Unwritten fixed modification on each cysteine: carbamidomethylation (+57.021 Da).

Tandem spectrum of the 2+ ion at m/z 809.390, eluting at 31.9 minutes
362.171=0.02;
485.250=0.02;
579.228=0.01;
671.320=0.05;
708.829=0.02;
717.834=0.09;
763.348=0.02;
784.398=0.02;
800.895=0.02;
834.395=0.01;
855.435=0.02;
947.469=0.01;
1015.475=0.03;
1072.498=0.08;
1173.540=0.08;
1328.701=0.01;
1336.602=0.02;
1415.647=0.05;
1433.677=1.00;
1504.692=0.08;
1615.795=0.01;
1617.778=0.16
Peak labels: 362.171 = internal-PYT, 485.250 = y3, 579.228 = internal-PYTGC, 671.320 = y5, 708.829 = y12-17^2+, 763.348 = b7, 784.398 = y6, 834.395 = b8, 855.435 = y7, 947.469 = b9, 1015.475 = y8, 1072.498 = y9, 1173.540 = y10, 1336.602 = y11, 1415.647 = y12-18, 1433.677 = y12, 1504.692 = y13, 1617.778 = precursor
Proposed peptides:
1) LAPYTGCALGEYFR - high, 99%
Formula: C74H108N18O21S
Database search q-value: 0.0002
Species: Phytophthora nicotianae

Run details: organism=Phytophthora nicotianae. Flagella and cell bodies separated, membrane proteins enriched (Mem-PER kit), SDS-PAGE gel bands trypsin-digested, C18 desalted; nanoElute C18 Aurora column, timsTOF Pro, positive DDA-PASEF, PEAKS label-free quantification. The sample: material: zoospore flagella membrane fraction; time: zoospore stage; medium: V8 liquid medium, then 2% water agar for 7 days, zoospores released in water; extract: membrane-enriched (Mem-PER), SDS-PAGE gel band in-gel tryptic digest. Proteolytic enzyme: trypsin. Which instrument? timsTOF Pro.